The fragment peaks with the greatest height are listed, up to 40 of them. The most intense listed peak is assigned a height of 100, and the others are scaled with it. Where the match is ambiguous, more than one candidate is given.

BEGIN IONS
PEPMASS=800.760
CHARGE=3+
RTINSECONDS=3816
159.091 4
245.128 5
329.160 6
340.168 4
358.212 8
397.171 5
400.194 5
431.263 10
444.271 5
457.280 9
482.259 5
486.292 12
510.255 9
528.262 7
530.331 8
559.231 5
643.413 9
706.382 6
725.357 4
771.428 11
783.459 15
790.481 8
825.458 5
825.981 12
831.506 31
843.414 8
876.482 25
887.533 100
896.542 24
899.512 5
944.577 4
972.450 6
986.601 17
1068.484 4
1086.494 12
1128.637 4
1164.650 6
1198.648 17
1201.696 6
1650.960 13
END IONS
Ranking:
* ELDGLLSDENLSQVPFLVLGNK (confident, 99%)
Elemental formula: C107H174N26O36 | Matched intensity: 52% | Measured neutral mass: 2399.258 Da | Stretches of unproven order: E1-L5, L6-D8, S12-Q13, L19-K22
Fragment matches:
| m/z | ion |
|---|---|
| 245.128 | PF internal |
| 358.212 | PFL internal |
| 397.171 | b(4)-H2O |
| 431.263 | y(4) |
| 444.271 | y(8)²⁺ |
| 457.280 | VPFL internal |
| 510.255 | b(5)-H2O |
| 528.262 | b(5) |
| 530.331 | y(5) |
| 643.413 | y(6) |
| 790.481 | y(7) |
| 843.414 | b(8) |
| 887.533 | y(8) |
| 972.450 | b(9) |
| 986.601 | y(9) |
| 1068.484 | b(10)-H2O |
| 1086.494 | b(10) |
| 1201.696 | y(11) |

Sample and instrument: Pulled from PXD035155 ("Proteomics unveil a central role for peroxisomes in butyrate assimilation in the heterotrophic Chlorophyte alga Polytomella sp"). This sample is of Polytomella sp. SAG 198.80 origin. Total cell proteins stacked in 12% SDS-PAGE, in-gel trypsin digestion; nanoLC-MS/MS on Ultimate 3000 RSLCnano with C18 column (80 min gradient) and Q Exactive HF; label-free MS1 quantification. The sample: strain: SAG 198.80; material: cells; medium: HBP medium with butyrate (1 gC/L); time: exponential growth phase. For digestion, trypsin was used. The instrument in this experiment was Q Exactive HF.